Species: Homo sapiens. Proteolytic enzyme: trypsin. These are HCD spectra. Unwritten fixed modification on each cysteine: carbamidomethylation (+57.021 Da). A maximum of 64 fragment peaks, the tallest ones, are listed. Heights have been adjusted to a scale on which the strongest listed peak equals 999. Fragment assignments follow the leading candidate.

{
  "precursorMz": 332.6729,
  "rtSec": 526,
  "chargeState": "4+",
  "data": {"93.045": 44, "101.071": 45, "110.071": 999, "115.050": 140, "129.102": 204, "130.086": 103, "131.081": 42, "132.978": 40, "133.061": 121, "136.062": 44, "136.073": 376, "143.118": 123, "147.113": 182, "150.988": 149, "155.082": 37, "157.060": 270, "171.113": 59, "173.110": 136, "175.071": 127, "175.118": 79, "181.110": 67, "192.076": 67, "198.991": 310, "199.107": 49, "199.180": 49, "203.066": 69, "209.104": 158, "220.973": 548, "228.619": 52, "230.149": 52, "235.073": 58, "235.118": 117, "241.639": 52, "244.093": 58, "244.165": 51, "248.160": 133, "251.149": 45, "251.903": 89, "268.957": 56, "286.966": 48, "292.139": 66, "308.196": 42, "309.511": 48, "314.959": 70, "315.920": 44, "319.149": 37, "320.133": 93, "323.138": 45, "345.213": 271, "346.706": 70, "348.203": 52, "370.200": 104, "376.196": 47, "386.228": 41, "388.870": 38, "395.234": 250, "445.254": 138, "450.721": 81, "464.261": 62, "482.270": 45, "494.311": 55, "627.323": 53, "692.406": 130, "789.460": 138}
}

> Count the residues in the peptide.
12 amino acid residues.

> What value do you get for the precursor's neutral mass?
1326.662 Da. Working: subtract the proton mass 1.00728 from the m/z, then multiply by 4.

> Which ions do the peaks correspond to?
imm(Q) (101.07) | imm(H) (110.07) | y1-H2O (129.10) | y1-NH3 (130.09) | y1 (147.11) | y3^2 (173.11) | a2 (175.07) | b2 (203.07) | y2-H2O (230.15) | y4^2 (241.64) | y2 (248.16) | internal-PPI (308.20) | y8^3 (309.51) | y3 (345.21) | y6^2 (346.71) | internal-PIH (348.20) | y7-H2O^2 (386.23) | y7^2 (395.23) | internal-HPPI (445.25) | y4-H2O (464.26) | y4 (482.27) | y6 (692.41) | y7 (789.46)

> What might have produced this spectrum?
SDQAHPPIHPTK
How sure: 99%